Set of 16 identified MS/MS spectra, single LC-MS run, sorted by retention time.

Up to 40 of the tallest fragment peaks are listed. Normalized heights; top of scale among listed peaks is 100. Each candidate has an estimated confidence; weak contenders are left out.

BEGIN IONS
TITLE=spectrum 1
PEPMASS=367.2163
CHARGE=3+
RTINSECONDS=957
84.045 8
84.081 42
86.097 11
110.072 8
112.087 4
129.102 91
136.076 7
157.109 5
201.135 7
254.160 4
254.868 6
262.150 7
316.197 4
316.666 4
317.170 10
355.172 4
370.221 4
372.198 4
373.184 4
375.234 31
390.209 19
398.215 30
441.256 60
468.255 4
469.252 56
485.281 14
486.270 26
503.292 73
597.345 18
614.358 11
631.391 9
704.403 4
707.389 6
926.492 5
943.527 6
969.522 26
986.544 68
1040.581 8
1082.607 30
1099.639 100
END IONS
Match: RPSGAKQSRL
ID confidence: 0.99
Molecular formula: C45H82N18O14 | Bonds covered: 6 of 9
Fragment annotation: y3+ = 375.234, y4+ = 503.292, y5+ = 631.391, y5++ = 316.197, y9+ = 943.527, b2+ = 254.160, b4+ = 398.215, b5+ = 469.252, b6+ = 597.345, y4-H2O+ = 485.281, y4-NH3+ = 486.270, y5-NH3+ = 614.358, y9-NH3+ = 926.492, b7-H2O+ = 707.389, a4+ = 370.221, a5+ = 441.256, QSR internal = 372.198, Q-NH3 immonium = 84.045, K-NH3 immonium = 84.081, L/I immonium = 86.097, R-NH3 immonium = 112.087

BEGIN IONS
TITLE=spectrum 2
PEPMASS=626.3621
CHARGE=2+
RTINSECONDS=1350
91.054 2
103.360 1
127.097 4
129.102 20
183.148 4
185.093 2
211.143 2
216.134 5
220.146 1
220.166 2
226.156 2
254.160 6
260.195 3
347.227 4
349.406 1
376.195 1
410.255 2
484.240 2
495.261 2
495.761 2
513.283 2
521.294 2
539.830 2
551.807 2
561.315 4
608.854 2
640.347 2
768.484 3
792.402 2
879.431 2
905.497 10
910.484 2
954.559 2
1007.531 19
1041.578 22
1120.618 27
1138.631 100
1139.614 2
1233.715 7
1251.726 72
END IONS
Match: IPSADRHKSKL
ID confidence: 0.99
Molecular formula: C54H94N18O16 | Bonds covered: 8 of 10
Fragment annotation: y2+ = 260.195, y3+ = 347.227, y6+ = 768.484, y8+ = 954.559, y9+ = 1041.578, y9++ = 521.294, y10+ = 1138.631, b2+ = 211.143, b5+ = 484.240, b6+ = 640.347, b8+ = 905.497, b10+ = 1120.618, y10-NH3++ = 561.315, b10-H2O++ = 551.807, a2+ = 183.148, PS internal = 185.093, KS internal = 216.134

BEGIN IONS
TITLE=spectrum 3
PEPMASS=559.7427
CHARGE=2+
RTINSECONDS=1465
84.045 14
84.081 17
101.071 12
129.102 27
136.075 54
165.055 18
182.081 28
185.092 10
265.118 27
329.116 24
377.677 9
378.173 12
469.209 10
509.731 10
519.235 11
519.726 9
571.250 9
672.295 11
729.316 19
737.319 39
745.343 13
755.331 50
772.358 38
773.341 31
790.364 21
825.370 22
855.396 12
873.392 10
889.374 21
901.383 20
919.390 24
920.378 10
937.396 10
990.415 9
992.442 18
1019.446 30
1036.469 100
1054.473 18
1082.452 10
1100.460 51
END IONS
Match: QTSRDTTM[+15.9949]Y
ID confidence: 0.99
Molecular formula: C44H71N13O19S | Bonds covered: 4 of 8
Fragment annotation: y1+ = 182.081, y2+ = 329.116, y7+ = 889.374, y8+ = 990.415, b7+ = 790.364, b8+ = 937.396, b8++ = 469.209, y2-CH4SO+ = 265.118, y7-CH4SO+ = 825.370, b5-NH3+ = 571.250, b6-NH3+ = 672.295, b7-H2O+ = 772.358, b7-NH3+ = 773.341, b8-H2O+ = 919.390, b8-NH3+ = 920.378, a1+ = 101.071, Q-NH3 immonium = 84.045, Y immonium = 136.075

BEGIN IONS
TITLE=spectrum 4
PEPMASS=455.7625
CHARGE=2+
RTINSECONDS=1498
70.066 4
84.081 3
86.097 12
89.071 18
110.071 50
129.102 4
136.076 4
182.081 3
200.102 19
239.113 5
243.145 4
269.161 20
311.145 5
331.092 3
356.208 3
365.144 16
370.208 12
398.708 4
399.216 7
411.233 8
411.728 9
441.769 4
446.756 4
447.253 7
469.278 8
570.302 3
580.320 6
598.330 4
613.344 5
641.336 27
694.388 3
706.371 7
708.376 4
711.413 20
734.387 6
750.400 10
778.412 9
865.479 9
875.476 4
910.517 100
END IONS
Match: AQNKVTHL
ID confidence: 0.90
Molecular formula: C39H67N13O12 | Bonds covered: 4 of 7
Fragment annotation: y2+ = 269.161, y3+ = 370.208, y4+ = 469.278, y6+ = 711.413, y6++ = 356.208, b2+ = 200.102, y6-NH3+ = 694.388, y7-H2O++ = 411.233, y7-NH3++ = 411.728, prec-H2O++ = 446.756, K-NH3 immonium = 84.081, L/I immonium = 86.097, H immonium = 110.071

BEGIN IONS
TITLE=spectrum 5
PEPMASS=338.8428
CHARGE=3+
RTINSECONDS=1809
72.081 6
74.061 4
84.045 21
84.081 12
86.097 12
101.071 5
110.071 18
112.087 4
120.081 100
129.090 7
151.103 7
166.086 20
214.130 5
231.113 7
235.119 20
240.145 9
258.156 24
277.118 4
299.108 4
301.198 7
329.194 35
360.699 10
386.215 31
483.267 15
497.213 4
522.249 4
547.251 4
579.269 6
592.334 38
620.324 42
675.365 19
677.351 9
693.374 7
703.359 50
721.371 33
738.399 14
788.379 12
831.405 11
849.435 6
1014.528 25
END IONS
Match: RTAGPHTQF
ID confidence: 0.99
Molecular formula: C44H67N15O13 | Bonds covered: 7 of 8
Fragment annotation: y1+ = 166.086, b2+ = 258.156, b3+ = 329.194, b4+ = 386.215, b5+ = 483.267, b6+ = 620.324, b7+ = 721.371, b8+ = 849.435, y2-NH3+ = 277.118, b2-H2O+ = 240.145, b7-H2O+ = 703.359, a3+ = 301.198, a6+ = 592.334, a7+ = 693.374, PH internal = 235.119, T immonium = 74.061, Q-NH3 immonium = 84.045, Q immonium = 101.071, H immonium = 110.071, R-NH3 immonium = 112.087, F immonium = 120.081

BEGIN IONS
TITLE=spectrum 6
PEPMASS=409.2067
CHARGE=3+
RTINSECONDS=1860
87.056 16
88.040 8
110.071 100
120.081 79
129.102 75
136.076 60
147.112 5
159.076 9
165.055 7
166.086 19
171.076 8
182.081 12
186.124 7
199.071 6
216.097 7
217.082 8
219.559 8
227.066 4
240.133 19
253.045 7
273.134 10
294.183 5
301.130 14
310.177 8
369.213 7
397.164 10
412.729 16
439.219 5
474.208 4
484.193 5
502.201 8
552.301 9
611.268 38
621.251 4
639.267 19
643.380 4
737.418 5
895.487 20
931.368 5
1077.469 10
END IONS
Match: NTDASGKIEKY
ID confidence: 0.99
Molecular formula: C52H84N14O20 | Bonds covered: 8 of 10
Fragment annotation: y1+ = 182.081, y2+ = 310.177, y3+ = 439.219, y4+ = 552.301, y6+ = 737.418, y6++ = 369.213, y7++ = 412.729, y8+ = 895.487, b2+ = 216.097, b2-NH3+ = 199.071, a1+ = 87.056, D immonium = 88.040, Y immonium = 136.076

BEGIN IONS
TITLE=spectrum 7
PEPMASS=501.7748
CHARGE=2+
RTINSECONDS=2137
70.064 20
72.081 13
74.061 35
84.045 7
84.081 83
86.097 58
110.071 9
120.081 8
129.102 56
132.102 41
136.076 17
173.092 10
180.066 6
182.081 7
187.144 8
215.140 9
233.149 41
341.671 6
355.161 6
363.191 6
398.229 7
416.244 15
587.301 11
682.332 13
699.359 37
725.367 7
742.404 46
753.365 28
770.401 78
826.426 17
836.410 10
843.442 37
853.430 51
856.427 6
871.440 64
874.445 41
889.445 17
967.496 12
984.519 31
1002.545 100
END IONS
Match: KMRPGEATL
ID confidence: 0.99
Molecular formula: C42H75N13O13S | Bonds covered: 5 of 8
Fragment annotation: y1+ = 132.102, y2+ = 233.149, y6+ = 587.301, y8+ = 874.445, b3+ = 416.244, b6+ = 699.359, b7+ = 770.401, b8+ = 871.440, y2-H2O+ = 215.140, y8-H2O+ = 856.427, b3-H2O+ = 398.229, b6-NH3+ = 682.332, b6-NH3++ = 341.671, b7-NH3+ = 753.365, b8-H2O+ = 853.430, a7+ = 742.404, prec+ = 1002.545, AT internal = 173.092, PGEA internal = 355.161, P immonium = 70.064, T immonium = 74.061, E-H2O immonium = 84.045, K-NH3 immonium = 84.081, L/I immonium = 86.097

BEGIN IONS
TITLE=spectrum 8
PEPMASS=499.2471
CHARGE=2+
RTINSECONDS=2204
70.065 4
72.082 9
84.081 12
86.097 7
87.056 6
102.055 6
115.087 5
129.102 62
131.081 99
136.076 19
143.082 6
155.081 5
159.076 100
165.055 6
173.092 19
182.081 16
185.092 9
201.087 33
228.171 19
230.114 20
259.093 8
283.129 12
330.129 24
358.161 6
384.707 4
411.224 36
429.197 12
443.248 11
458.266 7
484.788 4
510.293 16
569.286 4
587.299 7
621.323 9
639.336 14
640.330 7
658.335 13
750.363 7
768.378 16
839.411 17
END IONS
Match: SAAEEVKTY
ID confidence: 0.99
Molecular formula: C43H68N10O17 | Bonds covered: 7 of 8
Fragment annotation: y1+ = 182.081, y2+ = 283.129, y3+ = 411.224, y4+ = 510.293, y5+ = 639.336, y6+ = 768.378, y7+ = 839.411, b2+ = 159.076, b3+ = 230.114, y5-H2O+ = 621.323, y6-H2O+ = 750.363, a2+ = 131.081, AA-CO internal = 115.087, AA internal = 143.082, AE-CO internal = 173.092, AE internal = 201.087, VK internal = 228.171, EE internal = 259.093, AEE internal = 330.129, EEV internal = 358.161, AEEV internal = 429.197, V immonium = 72.082, K-NH3 immonium = 84.081, E immonium = 102.055, Y immonium = 136.076

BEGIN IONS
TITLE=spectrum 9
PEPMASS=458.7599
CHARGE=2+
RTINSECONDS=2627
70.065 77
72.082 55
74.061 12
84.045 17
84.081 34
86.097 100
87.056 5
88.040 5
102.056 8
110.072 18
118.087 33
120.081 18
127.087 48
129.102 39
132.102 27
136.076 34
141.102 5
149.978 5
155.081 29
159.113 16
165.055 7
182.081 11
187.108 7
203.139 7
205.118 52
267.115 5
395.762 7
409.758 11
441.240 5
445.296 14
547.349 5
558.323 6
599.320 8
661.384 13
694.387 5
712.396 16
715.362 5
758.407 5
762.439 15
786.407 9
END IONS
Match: GPTNKTLSV
ID confidence: 0.99
Molecular formula: C39H69N11O14 | Bonds covered: 6 of 8
Fragment annotation: y1+ = 118.087, y2+ = 205.118, y5+ = 547.349, y6+ = 661.384, y7+ = 762.439, b2+ = 155.081, b6+ = 599.320, b7+ = 712.396, y2-H2O+ = 187.108, b7-H2O+ = 694.387, a2+ = 127.087, P immonium = 70.065, V immonium = 72.082, T immonium = 74.061, K-NH3 immonium = 84.081, L/I immonium = 86.097, N immonium = 87.056

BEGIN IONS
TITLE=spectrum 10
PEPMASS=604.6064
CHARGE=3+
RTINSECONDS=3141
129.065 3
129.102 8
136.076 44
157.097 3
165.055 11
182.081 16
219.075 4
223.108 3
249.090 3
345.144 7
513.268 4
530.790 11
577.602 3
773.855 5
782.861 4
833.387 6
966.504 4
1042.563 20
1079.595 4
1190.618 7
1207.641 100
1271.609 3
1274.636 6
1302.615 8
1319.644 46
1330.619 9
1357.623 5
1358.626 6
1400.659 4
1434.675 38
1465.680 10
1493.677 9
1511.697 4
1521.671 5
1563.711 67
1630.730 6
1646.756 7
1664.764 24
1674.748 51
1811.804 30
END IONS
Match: M[+15.9949]TEDSQRNFRSVYY
ID confidence: 0.90
Molecular formula: C77H114N22O27S | Bonds covered: 6 of 13
Fragment annotation: y1+ = 182.081, y2+ = 345.144, y10+ = 1319.644, y11+ = 1434.675, y12+ = 1563.711, y13+ = 1664.764, b2+ = 249.090, b13+ = 1630.730, y10-NH3+ = 1302.615, y12-NH3++ = 773.855, y13-H2O+ = 1646.756, prec+ = 1811.804, Y immonium = 136.076

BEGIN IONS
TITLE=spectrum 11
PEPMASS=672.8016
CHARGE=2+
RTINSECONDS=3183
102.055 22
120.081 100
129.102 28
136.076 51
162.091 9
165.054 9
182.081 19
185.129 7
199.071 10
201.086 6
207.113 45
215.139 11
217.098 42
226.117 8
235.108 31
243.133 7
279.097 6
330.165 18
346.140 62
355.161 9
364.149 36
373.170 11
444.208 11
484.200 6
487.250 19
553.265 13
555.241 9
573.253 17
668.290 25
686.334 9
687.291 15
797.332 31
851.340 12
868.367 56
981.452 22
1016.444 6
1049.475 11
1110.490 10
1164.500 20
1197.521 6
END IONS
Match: FSELAEDKENY
ID confidence: 0.99
Molecular formula: C59H85N13O23 | Bonds covered: 9 of 10
Fragment annotation: y1+ = 182.081, y4+ = 553.265, y5+ = 668.290, y6+ = 797.332, y7+ = 868.367, y8+ = 981.452, y9+ = 1110.490, y10+ = 1197.521, b2+ = 235.108, b3+ = 364.149, b9+ = 1049.475, y2-NH3+ = 279.097, y7-NH3+ = 851.340, b2-H2O+ = 217.098, b3-H2O+ = 346.140, b10-H2O++ = 573.253, a2+ = 207.113, LA internal = 185.129, AE internal = 201.086, EL-CO internal = 215.139, EL internal = 243.133, SEL internal = 330.165, EDK-H2O internal = 355.161, EDK internal = 373.170, AEDK internal = 444.208, E immonium = 102.055, F immonium = 120.081, Y immonium = 136.076

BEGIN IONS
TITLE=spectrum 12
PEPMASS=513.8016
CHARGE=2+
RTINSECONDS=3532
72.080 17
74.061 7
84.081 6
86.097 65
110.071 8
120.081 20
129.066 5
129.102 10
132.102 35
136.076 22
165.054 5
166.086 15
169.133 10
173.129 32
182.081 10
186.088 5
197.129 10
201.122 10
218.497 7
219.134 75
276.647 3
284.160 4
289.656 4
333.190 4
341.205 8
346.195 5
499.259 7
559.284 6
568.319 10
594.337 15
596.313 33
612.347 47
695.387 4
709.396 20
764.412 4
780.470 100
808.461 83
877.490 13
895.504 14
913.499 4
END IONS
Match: IPRSGTPVSI
ID confidence: 0.99
Molecular formula: C45H79N13O14 | Bonds covered: 5 of 9
Fragment annotation: y1+ = 132.102, y2+ = 219.134, y9+ = 913.499, b6+ = 612.347, b7+ = 709.396, b8+ = 808.461, b9+ = 895.504, y2-H2O+ = 201.122, b6-H2O+ = 594.337, b7-H2O++ = 346.195, b9-H2O+ = 877.490, a8+ = 780.470, PV-CO internal = 169.133, PV internal = 197.129, PVS internal = 284.160, PRSGT internal = 499.259, PRSGTP internal = 596.313, V immonium = 72.080, T immonium = 74.061, L/I immonium = 86.097

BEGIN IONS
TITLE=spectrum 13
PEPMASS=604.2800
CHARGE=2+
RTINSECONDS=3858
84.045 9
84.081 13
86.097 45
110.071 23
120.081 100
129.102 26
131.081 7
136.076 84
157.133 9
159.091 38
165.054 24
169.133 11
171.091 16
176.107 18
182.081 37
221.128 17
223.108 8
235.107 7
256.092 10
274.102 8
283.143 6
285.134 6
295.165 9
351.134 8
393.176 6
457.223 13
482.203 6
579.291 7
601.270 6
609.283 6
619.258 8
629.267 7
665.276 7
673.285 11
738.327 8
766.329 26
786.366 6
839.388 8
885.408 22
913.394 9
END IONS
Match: FTDQHHFYL
ID confidence: 0.90
Molecular formula: C58H74N14O15 | Bonds covered: 3 of 8
Fragment annotation: y2+ = 295.165, y4+ = 579.291, b5+ = 629.267, b6+ = 766.329, b7+ = 913.394, a2+ = 221.128, a5+ = 601.270, a6+ = 738.327, HF internal = 285.134, Q-NH3 immonium = 84.045, L/I immonium = 86.097, H immonium = 110.071, F immonium = 120.081, Y immonium = 136.076

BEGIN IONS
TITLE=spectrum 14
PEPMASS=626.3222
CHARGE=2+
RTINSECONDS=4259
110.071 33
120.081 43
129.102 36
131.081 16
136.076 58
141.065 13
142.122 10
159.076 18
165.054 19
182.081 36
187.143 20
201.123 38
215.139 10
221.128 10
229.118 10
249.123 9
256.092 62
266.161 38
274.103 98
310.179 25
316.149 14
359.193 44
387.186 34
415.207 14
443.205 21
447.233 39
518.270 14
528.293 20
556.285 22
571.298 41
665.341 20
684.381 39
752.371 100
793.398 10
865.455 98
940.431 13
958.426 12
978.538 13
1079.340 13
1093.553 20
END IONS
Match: ASDILSFAHKY
ID confidence: 0.99
Molecular formula: C58H86N14O17 | Bonds covered: 9 of 10
Fragment annotation: y1+ = 182.081, y2+ = 310.179, y3+ = 447.233, y4+ = 518.270, y5+ = 665.341, y6+ = 752.371, y7+ = 865.455, y8+ = 978.538, b2+ = 159.076, b3+ = 274.103, b4+ = 387.186, b2-H2O+ = 141.065, b3-H2O+ = 256.092, a2+ = 131.081, a4+ = 359.193, LS internal = 201.123, DI internal = 229.118, HK internal = 266.161, SDI internal = 316.149, SFAH internal = 443.205, H immonium = 110.071, F immonium = 120.081, Y immonium = 136.076

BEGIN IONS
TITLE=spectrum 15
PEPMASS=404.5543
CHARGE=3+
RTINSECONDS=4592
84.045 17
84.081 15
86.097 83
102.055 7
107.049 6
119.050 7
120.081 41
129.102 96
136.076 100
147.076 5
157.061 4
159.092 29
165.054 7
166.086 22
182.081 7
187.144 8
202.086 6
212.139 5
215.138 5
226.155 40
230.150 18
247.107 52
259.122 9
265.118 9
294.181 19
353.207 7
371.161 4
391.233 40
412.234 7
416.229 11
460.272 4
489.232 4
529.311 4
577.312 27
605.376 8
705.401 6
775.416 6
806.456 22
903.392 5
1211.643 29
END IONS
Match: EYLTKWPKF
ID confidence: 0.99
Molecular formula: C61H86N12O14 | Bonds covered: 7 of 8
Fragment annotation: y1+ = 166.086, y2+ = 294.181, y3+ = 391.233, y4+ = 577.312, y5+ = 705.401, y5++ = 353.207, y6+ = 806.456, y7++ = 460.272, b4-H2O+ = 489.232, a1+ = 102.055, a2+ = 265.118, prec+ = 1211.643, LT-CO internal = 187.144, TK-H2O internal = 212.139, LT internal = 215.138, PK internal = 226.155, TK internal = 230.150, KWP internal = 412.234, TKW internal = 416.229, LTKW internal = 529.311, E-H2O immonium = 84.045, K-NH3 immonium = 84.081, L/I immonium = 86.097, F immonium = 120.081, Y immonium = 136.076, W immonium = 159.092

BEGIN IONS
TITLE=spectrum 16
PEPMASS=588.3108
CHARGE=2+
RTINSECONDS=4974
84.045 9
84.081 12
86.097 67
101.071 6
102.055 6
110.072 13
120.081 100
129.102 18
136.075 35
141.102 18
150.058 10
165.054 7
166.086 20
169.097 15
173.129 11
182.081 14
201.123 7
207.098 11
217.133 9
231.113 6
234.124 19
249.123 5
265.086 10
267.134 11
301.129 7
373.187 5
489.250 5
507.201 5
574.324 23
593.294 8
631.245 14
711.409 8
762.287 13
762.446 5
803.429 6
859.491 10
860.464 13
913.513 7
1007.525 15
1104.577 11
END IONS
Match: APFGPIKSIDM
ID confidence: 0.99
Molecular formula: C54H86N12O15S | Bonds covered: 8 of 10
Fragment annotation: y1+ = 150.058, y2+ = 265.086, y5+ = 593.294, y7+ = 803.429, y8+ = 860.464, y9+ = 1007.525, y10+ = 1104.577, b2+ = 169.097, b4+ = 373.187, b7+ = 711.409, a2+ = 141.102, SI-CO internal = 173.129, SI internal = 201.123, K-NH3 immonium = 84.081, L/I immonium = 86.097, F immonium = 120.081

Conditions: The sample under study is from Homo sapiens. Tissue or cell lysis in CHAPS buffer, MHC I immunoprecipitation with W6/32 antibody beads, acid elution, C18 stage-tip peptide isolation; nanoLC-MS/MS on Orbitrap (Q Exactive HF / HF-X), positive mode, data-dependent acquisition. Sample details: extract: MHC class I immunoprecipitated peptides. Enzyme field: none; sample not digested.